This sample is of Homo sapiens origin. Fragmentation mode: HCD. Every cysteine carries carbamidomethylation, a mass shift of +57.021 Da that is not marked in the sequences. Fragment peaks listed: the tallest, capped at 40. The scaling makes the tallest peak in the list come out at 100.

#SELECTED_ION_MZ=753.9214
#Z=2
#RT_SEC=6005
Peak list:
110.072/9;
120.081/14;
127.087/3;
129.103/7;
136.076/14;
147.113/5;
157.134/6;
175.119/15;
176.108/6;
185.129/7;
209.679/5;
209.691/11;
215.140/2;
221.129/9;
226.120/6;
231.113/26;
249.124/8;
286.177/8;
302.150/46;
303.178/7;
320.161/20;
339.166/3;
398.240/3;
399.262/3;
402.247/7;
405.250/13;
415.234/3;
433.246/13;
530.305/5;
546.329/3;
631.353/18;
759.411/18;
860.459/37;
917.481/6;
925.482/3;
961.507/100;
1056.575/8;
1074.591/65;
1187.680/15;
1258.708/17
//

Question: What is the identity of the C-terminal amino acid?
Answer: R, that is, arginine.

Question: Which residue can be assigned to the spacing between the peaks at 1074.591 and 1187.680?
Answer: The gap comes to 113.089. The residue that fits is leucine or isoleucine (L/I), residue mass 113.084.

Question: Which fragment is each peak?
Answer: y1 175.12, y2 303.18, y3 402.25, y4 530.31, y5 631.35, y6 759.41, y7 860.46, y8 961.51, y9 1074.59, y10 1187.68, y11 1258.71, b2 249.12, b3 320.16, b4 433.25, b5 546.33, y9-H2O 1056.58, b2-H2O 231.11, b3-H2O 302.15, b4-H2O 415.23, a2 221.13, a4 405.25, int(AL-CO) 157.13, int(AL) 185.13, int(LT) 215.14, int(TAL) 286.18, int(TALL) 399.26, immonium F 120.08

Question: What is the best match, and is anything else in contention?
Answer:
* FTALLTTQTQVQR (confident)

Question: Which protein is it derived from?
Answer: Cysteine-rich secretory protein 3 (CRISP3, P54108), residues 28 to 40.

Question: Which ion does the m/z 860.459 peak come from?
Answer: The ion y7 accounts for m/z 860.459: the last 7 residues (TQTQVQR), charge 1+.

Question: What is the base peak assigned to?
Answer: It is y8 at m/z 961.507: the last 8 residues (TTQTQVQR), charge 1+.

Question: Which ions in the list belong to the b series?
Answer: b2, b3, b4 and b5.